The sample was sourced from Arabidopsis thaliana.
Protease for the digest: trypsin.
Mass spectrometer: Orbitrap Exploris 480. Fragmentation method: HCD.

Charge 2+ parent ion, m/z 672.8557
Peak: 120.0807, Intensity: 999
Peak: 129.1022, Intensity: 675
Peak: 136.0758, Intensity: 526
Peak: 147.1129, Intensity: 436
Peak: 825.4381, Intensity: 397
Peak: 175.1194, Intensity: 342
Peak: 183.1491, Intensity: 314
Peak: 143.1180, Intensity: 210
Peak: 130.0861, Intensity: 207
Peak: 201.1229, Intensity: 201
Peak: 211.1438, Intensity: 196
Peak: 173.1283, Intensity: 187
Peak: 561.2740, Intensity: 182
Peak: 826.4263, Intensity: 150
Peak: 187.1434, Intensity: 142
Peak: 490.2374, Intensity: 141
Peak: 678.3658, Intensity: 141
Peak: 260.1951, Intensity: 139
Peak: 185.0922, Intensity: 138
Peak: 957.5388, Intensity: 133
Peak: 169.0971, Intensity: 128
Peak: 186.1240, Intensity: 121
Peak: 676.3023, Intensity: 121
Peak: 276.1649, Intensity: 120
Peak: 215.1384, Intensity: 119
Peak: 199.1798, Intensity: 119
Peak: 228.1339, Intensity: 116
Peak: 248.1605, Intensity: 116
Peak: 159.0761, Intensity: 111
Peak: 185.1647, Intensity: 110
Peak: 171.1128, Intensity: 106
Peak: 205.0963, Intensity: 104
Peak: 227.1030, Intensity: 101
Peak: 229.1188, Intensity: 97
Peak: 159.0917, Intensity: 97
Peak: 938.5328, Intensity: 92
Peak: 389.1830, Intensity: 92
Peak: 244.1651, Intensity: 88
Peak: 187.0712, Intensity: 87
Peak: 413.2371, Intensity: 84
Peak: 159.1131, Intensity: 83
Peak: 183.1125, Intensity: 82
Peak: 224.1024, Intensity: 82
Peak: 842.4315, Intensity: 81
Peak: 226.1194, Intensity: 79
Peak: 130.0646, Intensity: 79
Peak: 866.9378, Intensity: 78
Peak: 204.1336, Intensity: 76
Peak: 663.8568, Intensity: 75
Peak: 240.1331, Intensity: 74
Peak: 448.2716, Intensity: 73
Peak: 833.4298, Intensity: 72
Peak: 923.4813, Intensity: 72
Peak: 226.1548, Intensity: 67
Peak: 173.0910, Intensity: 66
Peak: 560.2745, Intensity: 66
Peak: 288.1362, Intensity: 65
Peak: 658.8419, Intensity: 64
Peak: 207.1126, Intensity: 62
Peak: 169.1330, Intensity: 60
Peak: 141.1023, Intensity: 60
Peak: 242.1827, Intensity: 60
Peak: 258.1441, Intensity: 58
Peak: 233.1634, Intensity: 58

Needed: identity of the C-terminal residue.
K = lysine.

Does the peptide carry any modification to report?
No modification to report.

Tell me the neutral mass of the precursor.
The expression (m/z − 1.00728) × 2 evaluates to 1343.697 Da.

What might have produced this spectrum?
FGTTIFTETVTK (0.99)

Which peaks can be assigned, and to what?
immonium F (120.0807), y(1)-H2O (129.1022), y(1)-NH3 (130.0861), y(1) (147.1129), b(2) (205.0963), y(2) (248.1605), b(3)-H2O (288.1362), b(4)-H2O (389.1830), y(4) (448.2716), parent-H2O^2+ (663.8568), y(6) (678.3658), y(7) (825.4381), y(8) (938.5328)

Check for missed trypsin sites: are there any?
Missed cleavages: none.

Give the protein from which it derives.
Thioredoxin reductase 1, mitochondrial (NTR1, Q39243), residues 125 to 136 (not unique: other genes encoding it, 2).

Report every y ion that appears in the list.
y1, y2, y4, y6, y7 and y8.